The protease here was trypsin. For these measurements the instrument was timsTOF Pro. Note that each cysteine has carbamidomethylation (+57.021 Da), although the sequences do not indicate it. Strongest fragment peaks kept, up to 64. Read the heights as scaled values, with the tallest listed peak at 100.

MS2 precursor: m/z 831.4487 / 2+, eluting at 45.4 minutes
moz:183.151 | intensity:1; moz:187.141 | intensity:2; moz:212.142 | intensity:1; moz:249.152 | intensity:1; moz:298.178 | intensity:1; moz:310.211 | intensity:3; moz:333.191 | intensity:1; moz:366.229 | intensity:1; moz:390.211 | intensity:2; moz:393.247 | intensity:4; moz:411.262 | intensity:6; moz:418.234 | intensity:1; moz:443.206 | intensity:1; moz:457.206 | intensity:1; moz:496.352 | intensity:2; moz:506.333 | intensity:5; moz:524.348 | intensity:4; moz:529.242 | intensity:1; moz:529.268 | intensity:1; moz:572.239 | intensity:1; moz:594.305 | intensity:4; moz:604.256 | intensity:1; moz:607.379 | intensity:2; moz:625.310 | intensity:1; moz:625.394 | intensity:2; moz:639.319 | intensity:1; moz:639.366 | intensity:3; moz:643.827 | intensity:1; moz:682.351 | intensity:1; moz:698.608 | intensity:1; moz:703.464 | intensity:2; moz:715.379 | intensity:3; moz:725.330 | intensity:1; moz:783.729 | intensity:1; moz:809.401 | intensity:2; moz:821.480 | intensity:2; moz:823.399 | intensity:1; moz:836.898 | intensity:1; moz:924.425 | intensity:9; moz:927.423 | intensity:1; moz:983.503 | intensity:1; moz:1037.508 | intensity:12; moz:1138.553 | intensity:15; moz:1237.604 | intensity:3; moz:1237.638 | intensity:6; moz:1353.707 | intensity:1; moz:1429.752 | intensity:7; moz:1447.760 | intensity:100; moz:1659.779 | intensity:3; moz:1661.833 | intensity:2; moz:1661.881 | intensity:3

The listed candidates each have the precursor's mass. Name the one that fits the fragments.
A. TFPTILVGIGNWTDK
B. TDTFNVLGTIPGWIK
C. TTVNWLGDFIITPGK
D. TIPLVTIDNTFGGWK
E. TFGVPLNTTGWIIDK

D
b and y ions matched to peaks: 0 for A, 0 for B, 1 for C, 11 for D and 0 for E.

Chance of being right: 0.99
Peak assignments: 187.14 is a2 | 310.21 is internal PLV | 333.19 is y2 | 390.21 is y3 | 411.26 is internal PLVT | 496.35 is a5 | 506.33 is b5-H2O | 524.35 is b5 | 594.31 is y5 | 607.38 is b6-H2O | 625.39 is b6 | 715.38 is y13-H2O^2 | 809.40 is y7 | 924.43 is y8 | 1037.51 is y9 | 1138.55 is y10 | 1237.64 is y11 | 1429.75 is y13-H2O | 1447.76 is y13